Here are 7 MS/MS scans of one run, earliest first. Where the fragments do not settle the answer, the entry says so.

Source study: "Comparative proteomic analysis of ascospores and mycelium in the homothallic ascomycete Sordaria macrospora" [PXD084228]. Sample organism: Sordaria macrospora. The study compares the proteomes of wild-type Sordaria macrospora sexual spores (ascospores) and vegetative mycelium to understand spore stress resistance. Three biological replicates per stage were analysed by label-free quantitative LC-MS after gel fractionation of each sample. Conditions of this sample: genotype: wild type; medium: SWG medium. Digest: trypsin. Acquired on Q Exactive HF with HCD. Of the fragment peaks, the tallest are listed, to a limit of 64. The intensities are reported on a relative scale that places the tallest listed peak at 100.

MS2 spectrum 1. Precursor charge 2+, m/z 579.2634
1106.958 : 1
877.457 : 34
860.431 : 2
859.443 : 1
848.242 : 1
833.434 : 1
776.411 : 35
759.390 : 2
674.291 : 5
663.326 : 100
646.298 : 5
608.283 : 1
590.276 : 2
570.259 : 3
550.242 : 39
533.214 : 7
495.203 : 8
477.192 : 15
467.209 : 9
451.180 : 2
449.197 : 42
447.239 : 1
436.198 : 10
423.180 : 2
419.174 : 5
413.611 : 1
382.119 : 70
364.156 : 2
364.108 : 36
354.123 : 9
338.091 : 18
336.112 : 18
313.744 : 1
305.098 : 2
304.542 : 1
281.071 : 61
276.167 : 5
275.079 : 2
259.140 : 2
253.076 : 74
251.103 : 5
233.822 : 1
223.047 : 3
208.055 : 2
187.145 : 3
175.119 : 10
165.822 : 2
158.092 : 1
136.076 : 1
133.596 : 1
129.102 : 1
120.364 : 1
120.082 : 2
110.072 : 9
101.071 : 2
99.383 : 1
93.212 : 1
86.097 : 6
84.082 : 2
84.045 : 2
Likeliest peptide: C(+39.99)HTILNC(+57.02)TR
Reliability: 75%
Interpreted peaks:
1106.958 : 1 (?)
877.457 : 34 (y7)
860.431 : 2 (y7-NH3)
859.443 : 1 (y7-H2O)
848.242 : 1 (?)
833.434 : 1 (?)
776.411 : 35 (y6)
759.390 : 2 (y6-NH3)
674.291 : 5 (?)
663.326 : 100 (y5)
646.298 : 5 (y5-NH3)
608.283 : 1 (b5)
590.276 : 2 (b5-H2O)
570.259 : 3 (precursor-H2O++)
550.242 : 39 (y4)
533.214 : 7 (y4-NH3)
495.203 : 8 (b4)
477.192 : 15 (b4-H2O)
467.209 : 9 (a4)
451.180 : 2 (?)
449.197 : 42 (?)
447.239 : 1 (?)
436.198 : 10 (y3)
423.180 : 2 (?)
419.174 : 5 (y3-NH3)
413.611 : 1 (?)
382.119 : 70 (b3)
364.156 : 2 (?)
364.108 : 36 (b3-H2O)
354.123 : 9 (a3)
338.091 : 18 (?)
336.112 : 18 (?)
313.744 : 1 (?)
305.098 : 2 (?)
304.542 : 1 (?)
281.071 : 61 (b2)
276.167 : 5 (y2)
275.079 : 2 (int NC(+57.02))
259.140 : 2 (y2-NH3)
253.076 : 74 (a2)
251.103 : 5 (?)
233.822 : 1 (?)
223.047 : 3 (?)
208.055 : 2 (?)
187.145 : 3 (?)
175.119 : 10 (y1)
165.822 : 2 (?)
158.092 : 1 (y1-NH3)
136.076 : 1 (?)
133.596 : 1 (?)
129.102 : 1 (?)
120.364 : 1 (?)
120.082 : 2 (?)
110.072 : 9 (H immonium)
101.071 : 2 (?)
99.383 : 1 (?)
93.212 : 1 (?)
86.097 : 6 (L/I immonium)
84.082 : 2 (?)
84.045 : 2 (?)

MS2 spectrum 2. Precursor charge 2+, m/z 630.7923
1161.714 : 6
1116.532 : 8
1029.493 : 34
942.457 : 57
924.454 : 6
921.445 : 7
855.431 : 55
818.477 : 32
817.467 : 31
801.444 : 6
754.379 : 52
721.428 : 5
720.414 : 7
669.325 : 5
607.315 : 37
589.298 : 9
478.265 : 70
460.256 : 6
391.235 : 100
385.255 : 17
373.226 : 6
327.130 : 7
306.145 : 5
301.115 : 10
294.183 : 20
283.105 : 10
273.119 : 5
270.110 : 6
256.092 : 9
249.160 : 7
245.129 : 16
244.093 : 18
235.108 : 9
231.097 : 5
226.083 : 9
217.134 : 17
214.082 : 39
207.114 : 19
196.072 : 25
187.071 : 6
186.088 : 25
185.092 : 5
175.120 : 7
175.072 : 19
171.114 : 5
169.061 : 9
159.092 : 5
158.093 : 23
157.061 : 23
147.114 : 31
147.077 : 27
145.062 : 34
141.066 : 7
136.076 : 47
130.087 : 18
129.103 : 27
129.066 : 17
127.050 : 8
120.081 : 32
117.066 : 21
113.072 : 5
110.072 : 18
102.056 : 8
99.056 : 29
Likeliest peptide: GSSSSTFESPFK
Reliability: 99%
Bond coverage: 10 of 11
Interpreted peaks:
1161.714 : 6 (?)
1116.532 : 8 (y10)
1029.493 : 34 (y9)
942.457 : 57 (y8)
924.454 : 6 (y8-H2O)
921.445 : 7 (?)
855.431 : 55 (y7)
818.477 : 32 (?)
817.467 : 31 (?)
801.444 : 6 (?)
754.379 : 52 (y6)
721.428 : 5 (?)
720.414 : 7 (?)
669.325 : 5 (?)
607.315 : 37 (y5)
589.298 : 9 (y5-H2O)
478.265 : 70 (y4)
460.256 : 6 (y4-H2O)
391.235 : 100 (y3)
385.255 : 17 (?)
373.226 : 6 (y3-H2O)
327.130 : 7 (?)
306.145 : 5 (?)
301.115 : 10 (b4-H2O)
294.183 : 20 (y2)
283.105 : 10 (?)
273.119 : 5 (?)
270.110 : 6 (?)
256.092 : 9 (?)
249.160 : 7 (?)
245.129 : 16 (int PF)
244.093 : 18 (?)
235.108 : 9 (?)
231.097 : 5 (?)
226.083 : 9 (?)
217.134 : 17 (int PF-CO)
214.082 : 39 (b3-H2O)
207.114 : 19 (?)
196.072 : 25 (?)
187.071 : 6 (?)
186.088 : 25 (?)
185.092 : 5 (int SP)
175.120 : 7 (?)
175.072 : 19 (int SS)
171.114 : 5 (?)
169.061 : 9 (?)
159.092 : 5 (?)
158.093 : 23 (?)
157.061 : 23 (int SS-H2O)
147.114 : 31 (y1)
147.077 : 27 (int SS-CO)
145.062 : 34 (b2)
141.066 : 7 (?)
136.076 : 47 (?)
130.087 : 18 (y1-NH3)
129.103 : 27 (y1-H2O)
129.066 : 17 (?)
127.050 : 8 (b2-H2O)
120.081 : 32 (F immonium)
117.066 : 21 (a2)
113.072 : 5 (?)
110.072 : 18 (?)
102.056 : 8 (E immonium)
99.056 : 29 (?)

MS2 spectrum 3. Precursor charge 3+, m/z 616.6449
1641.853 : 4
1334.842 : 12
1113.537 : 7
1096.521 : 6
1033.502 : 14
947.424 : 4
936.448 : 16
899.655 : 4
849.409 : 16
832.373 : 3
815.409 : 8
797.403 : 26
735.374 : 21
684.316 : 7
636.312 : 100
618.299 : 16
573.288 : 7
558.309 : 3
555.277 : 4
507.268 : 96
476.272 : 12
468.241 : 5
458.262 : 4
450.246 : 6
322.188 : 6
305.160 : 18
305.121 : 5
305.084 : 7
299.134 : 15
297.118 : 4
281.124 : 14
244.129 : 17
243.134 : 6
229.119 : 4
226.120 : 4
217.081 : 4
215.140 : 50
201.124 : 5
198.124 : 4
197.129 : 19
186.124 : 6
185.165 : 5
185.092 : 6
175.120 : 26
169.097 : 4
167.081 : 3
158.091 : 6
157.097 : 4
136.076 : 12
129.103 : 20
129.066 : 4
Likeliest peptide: EIN(+0.98)KSELPSNVEGGAFR
Reliability: 95%
Bond coverage: 11 of 16
Interpreted peaks:
1641.853 : 4 (?)
1334.842 : 12 (?)
1113.537 : 7 (b10)
1096.521 : 6 (b10-NH3)
1033.502 : 14 (y10)
947.424 : 4 (?)
936.448 : 16 (y9)
899.655 : 4 (?)
849.409 : 16 (y8)
832.373 : 3 (?)
815.409 : 8 (b7)
797.403 : 26 (b7-H2O)
735.374 : 21 (y7)
684.316 : 7 (b6-H2O)
636.312 : 100 (y6)
618.299 : 16 (y6-H2O)
573.288 : 7 (b5)
558.309 : 3 (?)
555.277 : 4 (b5-H2O)
507.268 : 96 (y5)
476.272 : 12 (?)
468.241 : 5 (b4-H2O)
458.262 : 4 (int KSEL)
450.246 : 6 (y4)
322.188 : 6 (y2)
305.160 : 18 (y2-NH3)
305.121 : 5 (?)
305.084 : 7 (?)
299.134 : 15 (int PSN)
297.118 : 4 (?)
281.124 : 14 (int PSN-H2O)
244.129 : 17 (int N(+0.98)K)
243.134 : 6 (b2)
229.119 : 4 (int IN(+0.98))
226.120 : 4 (?)
217.081 : 4 (int SE)
215.140 : 50 (a2)
201.124 : 5 (int IN(+0.98)-CO)
198.124 : 4 (?)
197.129 : 19 (?)
186.124 : 6 (?)
185.165 : 5 (?)
185.092 : 6 (int PS)
175.120 : 26 (y1)
169.097 : 4 (?)
167.081 : 3 (int PS-H2O)
158.091 : 6 (y1-NH3)
157.097 : 4 (int PS-CO)
136.076 : 12 (?)
129.103 : 20 (?)
129.066 : 4 (int GA)

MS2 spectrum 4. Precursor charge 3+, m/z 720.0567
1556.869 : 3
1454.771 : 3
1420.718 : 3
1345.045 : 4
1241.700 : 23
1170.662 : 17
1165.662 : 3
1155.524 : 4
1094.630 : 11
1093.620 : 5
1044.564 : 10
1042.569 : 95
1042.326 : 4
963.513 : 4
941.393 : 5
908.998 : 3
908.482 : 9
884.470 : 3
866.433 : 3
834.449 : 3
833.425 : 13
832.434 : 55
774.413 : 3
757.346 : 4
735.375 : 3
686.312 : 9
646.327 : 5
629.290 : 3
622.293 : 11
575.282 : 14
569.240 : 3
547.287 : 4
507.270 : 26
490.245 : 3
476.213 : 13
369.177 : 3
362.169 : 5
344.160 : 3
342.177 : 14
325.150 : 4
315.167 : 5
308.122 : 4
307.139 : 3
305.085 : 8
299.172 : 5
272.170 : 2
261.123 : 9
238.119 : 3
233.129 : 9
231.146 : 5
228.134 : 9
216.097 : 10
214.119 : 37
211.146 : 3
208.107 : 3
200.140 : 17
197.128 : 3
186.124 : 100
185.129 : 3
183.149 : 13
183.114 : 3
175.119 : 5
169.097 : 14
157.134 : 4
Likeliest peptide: NVQPYTNVAKPIPIDQFGR via the M+1 peak
Reliability: 99%
Bond coverage: 11 of 18
Interpreted peaks:
1556.869 : 3 (?)
1454.771 : 3 (?)
1420.718 : 3 (?)
1345.045 : 4 (?)
1241.700 : 23 (y11)
1170.662 : 17 (y10)
1165.662 : 3 (?)
1155.524 : 4 (?)
1094.630 : 11 (?)
1093.620 : 5 (?)
1044.564 : 10 (?)
1042.569 : 95 (y9)
1042.326 : 4 (?)
963.513 : 4 (b17++)
941.393 : 5 (?)
908.998 : 3 (?)
908.482 : 9 (y16++)
884.470 : 3 (?)
866.433 : 3 (?)
834.449 : 3 (?)
833.425 : 13 (?)
832.434 : 55 (y7)
774.413 : 3 (?)
757.346 : 4 (?)
735.375 : 3 (y6)
686.312 : 9 (b6-NH3)
646.327 : 5 (?)
629.290 : 3 (?)
622.293 : 11 (y5)
575.282 : 14 (int PYTNV)
569.240 : 3 (?)
547.287 : 4 (?)
507.270 : 26 (y4)
490.245 : 3 (y4-NH3)
476.213 : 13 (int PYTN)
369.177 : 3 (?)
362.169 : 5 (int PYT)
344.160 : 3 (int PYT-H2O)
342.177 : 14 (b3)
325.150 : 4 (b3-NH3)
315.167 : 5 (int TNV)
308.122 : 4 (?)
307.139 : 3 (?)
305.085 : 8 (?)
299.172 : 5 (?)
272.170 : 2 (?)
261.123 : 9 (int PY)
238.119 : 3 (?)
233.129 : 9 (int PY-CO)
231.146 : 5 (?)
228.134 : 9 (int VQ)
216.097 : 10 (int TN)
214.119 : 37 (b2)
211.146 : 3 (int PI)
208.107 : 3 (?)
200.140 : 17 (int AK)
197.128 : 3 (?)
186.124 : 100 (a2)
185.129 : 3 (?)
183.149 : 13 (int PI-CO)
183.114 : 3 (?)
175.119 : 5 (y1)
169.097 : 14 (?)
157.134 : 4 (?)

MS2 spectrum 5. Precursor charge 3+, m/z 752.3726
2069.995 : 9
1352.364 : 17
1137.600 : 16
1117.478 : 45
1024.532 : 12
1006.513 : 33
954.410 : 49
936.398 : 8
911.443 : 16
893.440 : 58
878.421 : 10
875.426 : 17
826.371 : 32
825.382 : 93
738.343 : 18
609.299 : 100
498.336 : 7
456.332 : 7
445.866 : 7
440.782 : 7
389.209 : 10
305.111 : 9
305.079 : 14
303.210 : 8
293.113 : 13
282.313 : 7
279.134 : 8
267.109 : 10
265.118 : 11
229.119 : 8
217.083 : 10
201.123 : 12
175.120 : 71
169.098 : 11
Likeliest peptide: EVIEHTTTILYESEGYVDR via the M+1 peak
Reliability: 99%
Bond coverage: 10 of 18
Interpreted peaks:
2069.995 : 9 (?)
1352.364 : 17 (?)
1137.600 : 16 (b10)
1117.478 : 45 (y9)
1024.532 : 12 (b9)
1006.513 : 33 (b9-H2O)
954.410 : 49 (y8)
936.398 : 8 (y8-H2O)
911.443 : 16 (b8)
893.440 : 58 (b8-H2O)
878.421 : 10 (?)
875.426 : 17 (?)
826.371 : 32 (?)
825.382 : 93 (y7)
738.343 : 18 (y6)
609.299 : 100 (y5)
498.336 : 7 (?)
456.332 : 7 (?)
445.866 : 7 (?)
440.782 : 7 (?)
389.209 : 10 (y3)
305.111 : 9 (?)
305.079 : 14 (?)
303.210 : 8 (?)
293.113 : 13 (int YE)
282.313 : 7 (?)
279.134 : 8 (?)
267.109 : 10 (int EH)
265.118 : 11 (int YE-CO)
229.119 : 8 (b2)
217.083 : 10 (int ES)
201.123 : 12 (a2)
175.120 : 71 (y1)
169.098 : 11 (?)

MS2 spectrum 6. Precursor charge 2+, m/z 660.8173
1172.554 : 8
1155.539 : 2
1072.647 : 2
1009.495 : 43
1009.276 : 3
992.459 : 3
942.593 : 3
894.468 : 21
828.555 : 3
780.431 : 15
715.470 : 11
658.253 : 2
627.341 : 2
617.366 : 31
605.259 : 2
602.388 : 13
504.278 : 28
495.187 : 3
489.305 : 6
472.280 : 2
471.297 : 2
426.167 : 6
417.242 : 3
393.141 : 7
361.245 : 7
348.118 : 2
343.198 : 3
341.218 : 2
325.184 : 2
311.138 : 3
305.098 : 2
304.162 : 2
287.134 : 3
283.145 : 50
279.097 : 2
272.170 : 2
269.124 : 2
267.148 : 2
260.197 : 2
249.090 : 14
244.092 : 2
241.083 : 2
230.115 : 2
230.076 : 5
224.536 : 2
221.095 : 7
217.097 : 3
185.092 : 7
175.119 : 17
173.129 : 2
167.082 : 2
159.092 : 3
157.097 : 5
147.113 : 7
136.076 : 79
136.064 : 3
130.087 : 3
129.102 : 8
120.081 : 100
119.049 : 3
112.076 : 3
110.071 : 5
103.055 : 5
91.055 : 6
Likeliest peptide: FYDNYLSLER via the M+1 peak
Reliability: 99%
Bond coverage: 9 of 9
Interpreted peaks:
1172.554 : 8 (y9)
1155.539 : 2 (y9-NH3)
1072.647 : 2 (?)
1009.495 : 43 (y8)
1009.276 : 3 (?)
992.459 : 3 (y8-NH3)
942.593 : 3 (?)
894.468 : 21 (y7)
828.555 : 3 (?)
780.431 : 15 (y6)
715.470 : 11 (?)
658.253 : 2 (?)
627.341 : 2 (?)
617.366 : 31 (y5)
605.259 : 2 (?)
602.388 : 13 (?)
504.278 : 28 (y4)
495.187 : 3 (?)
489.305 : 6 (?)
472.280 : 2 (?)
471.297 : 2 (?)
426.167 : 6 (b3)
417.242 : 3 (y3)
393.141 : 7 (int YDN)
361.245 : 7 (?)
348.118 : 2 (?)
343.198 : 3 (?)
341.218 : 2 (?)
325.184 : 2 (?)
311.138 : 3 (b2)
305.098 : 2 (?)
304.162 : 2 (y2)
287.134 : 3 (y2-NH3)
283.145 : 50 (a2)
279.097 : 2 (int YD)
272.170 : 2 (?)
269.124 : 2 (?)
267.148 : 2 (?)
260.197 : 2 (?)
249.090 : 14 (?)
244.092 : 2 (?)
241.083 : 2 (?)
230.115 : 2 (?)
230.076 : 5 (int DN)
224.536 : 2 (?)
221.095 : 7 (?)
217.097 : 3 (?)
185.092 : 7 (?)
175.119 : 17 (y1)
173.129 : 2 (?)
167.082 : 2 (?)
159.092 : 3 (?)
157.097 : 5 (?)
147.113 : 7 (?)
136.076 : 79 (Y immonium)
136.064 : 3 (?)
130.087 : 3 (?)
129.102 : 8 (?)
120.081 : 100 (F immonium)
119.049 : 3 (?)
112.076 : 3 (?)
110.071 : 5 (?)
103.055 : 5 (?)
91.055 : 6 (?)

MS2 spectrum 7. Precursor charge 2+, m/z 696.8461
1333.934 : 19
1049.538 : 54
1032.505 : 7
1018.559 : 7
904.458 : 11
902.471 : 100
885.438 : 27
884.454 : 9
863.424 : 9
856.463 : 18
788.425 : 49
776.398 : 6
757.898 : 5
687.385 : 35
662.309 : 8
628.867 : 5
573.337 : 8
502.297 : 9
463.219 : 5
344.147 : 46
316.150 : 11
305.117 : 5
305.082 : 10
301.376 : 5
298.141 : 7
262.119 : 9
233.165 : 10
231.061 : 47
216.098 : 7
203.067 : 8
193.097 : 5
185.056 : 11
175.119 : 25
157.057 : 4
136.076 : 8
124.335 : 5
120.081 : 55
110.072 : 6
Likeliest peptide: DDLFNTNAS(+27.99)IVR
Reliability: 85%
Bond coverage: 8 of 11
Interpreted peaks:
1333.934 : 19 (?)
1049.538 : 54 (y9)
1032.505 : 7 (y9-NH3)
1018.559 : 7 (?)
904.458 : 11 (?)
902.471 : 100 (y8)
885.438 : 27 (y8-NH3)
884.454 : 9 (y8-H2O)
863.424 : 9 (?)
856.463 : 18 (?)
788.425 : 49 (y7)
776.398 : 6 (?)
757.898 : 5 (?)
687.385 : 35 (y6)
662.309 : 8 (?)
628.867 : 5 (?)
573.337 : 8 (y5)
502.297 : 9 (y4)
463.219 : 5 (?)
344.147 : 46 (b3)
316.150 : 11 (a3)
305.117 : 5 (?)
305.082 : 10 (?)
301.376 : 5 (?)
298.141 : 7 (?)
262.119 : 9 (int FN)
233.165 : 10 (?)
231.061 : 47 (b2)
216.098 : 7 (int NT)
203.067 : 8 (a2)
193.097 : 5 (?)
185.056 : 11 (?)
175.119 : 25 (y1)
157.057 : 4 (?)
136.076 : 8 (?)
124.335 : 5 (?)
120.081 : 55 (F immonium)
110.072 : 6 (?)